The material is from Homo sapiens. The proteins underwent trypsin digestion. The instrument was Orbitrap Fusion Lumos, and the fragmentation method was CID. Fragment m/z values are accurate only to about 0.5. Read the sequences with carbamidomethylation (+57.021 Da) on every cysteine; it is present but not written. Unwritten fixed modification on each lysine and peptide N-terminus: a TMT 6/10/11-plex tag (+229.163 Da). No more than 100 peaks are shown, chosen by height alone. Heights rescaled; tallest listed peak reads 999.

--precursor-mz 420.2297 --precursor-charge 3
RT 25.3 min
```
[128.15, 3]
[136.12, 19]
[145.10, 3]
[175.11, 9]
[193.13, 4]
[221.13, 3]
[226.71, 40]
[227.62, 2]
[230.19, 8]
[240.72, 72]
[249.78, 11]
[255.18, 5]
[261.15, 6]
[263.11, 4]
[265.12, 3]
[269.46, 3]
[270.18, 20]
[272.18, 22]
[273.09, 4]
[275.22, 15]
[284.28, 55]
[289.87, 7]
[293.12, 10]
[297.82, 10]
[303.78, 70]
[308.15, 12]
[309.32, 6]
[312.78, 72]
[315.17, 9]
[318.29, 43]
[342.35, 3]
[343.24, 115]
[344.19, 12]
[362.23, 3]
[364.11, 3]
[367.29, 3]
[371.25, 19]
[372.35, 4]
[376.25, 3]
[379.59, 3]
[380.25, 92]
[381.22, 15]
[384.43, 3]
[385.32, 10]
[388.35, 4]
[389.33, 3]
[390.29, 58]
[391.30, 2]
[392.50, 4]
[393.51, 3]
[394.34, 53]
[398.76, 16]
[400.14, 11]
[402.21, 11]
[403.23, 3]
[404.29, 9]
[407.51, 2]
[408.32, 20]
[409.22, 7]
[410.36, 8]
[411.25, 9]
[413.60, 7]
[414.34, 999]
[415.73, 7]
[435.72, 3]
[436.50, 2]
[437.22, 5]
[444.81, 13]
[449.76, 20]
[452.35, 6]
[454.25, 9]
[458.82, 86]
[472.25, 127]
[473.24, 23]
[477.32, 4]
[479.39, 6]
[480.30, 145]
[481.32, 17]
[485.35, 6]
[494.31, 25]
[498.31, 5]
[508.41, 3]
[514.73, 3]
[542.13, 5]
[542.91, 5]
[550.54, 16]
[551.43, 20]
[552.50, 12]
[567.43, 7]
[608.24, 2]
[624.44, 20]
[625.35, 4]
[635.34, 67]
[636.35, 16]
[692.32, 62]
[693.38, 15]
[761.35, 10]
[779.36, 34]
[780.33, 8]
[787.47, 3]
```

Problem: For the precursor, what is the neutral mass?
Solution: 1257.667 Da, where the mass equals 3 times (m/z − 1.00728).

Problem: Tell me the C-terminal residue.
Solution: Residue: arginine (R).

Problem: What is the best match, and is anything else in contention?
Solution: IHSGYEAPR
Posterior probability: 99%

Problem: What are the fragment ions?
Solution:
414.34,prec-H2O 3+
480.30,b2
472.25,y4
343.24,y3 or b1
458.82,y8 2+ or b6 2+
240.72,b2 2+
312.78,b4 2+
303.78,b4-H2O 2+
635.34,y5
692.32,y6
390.29,y7 2+
284.28,b3 2+
394.34,b5 2+
318.29,y5 2+
779.36,y7
494.31,b7 2+
473.24,y4 isotope
272.18,y2
624.44,b4
481.32,b2 isotope
636.35,y5 isotope
693.38,y6 isotope
780.33,y7 isotope
625.35,b4 isotope

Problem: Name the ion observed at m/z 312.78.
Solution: mz=312.78; ion=b4 2+; description=the first 4 residues (IHSG), charge 2+

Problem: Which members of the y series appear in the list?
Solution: y2, y4, y5, y6 and y7.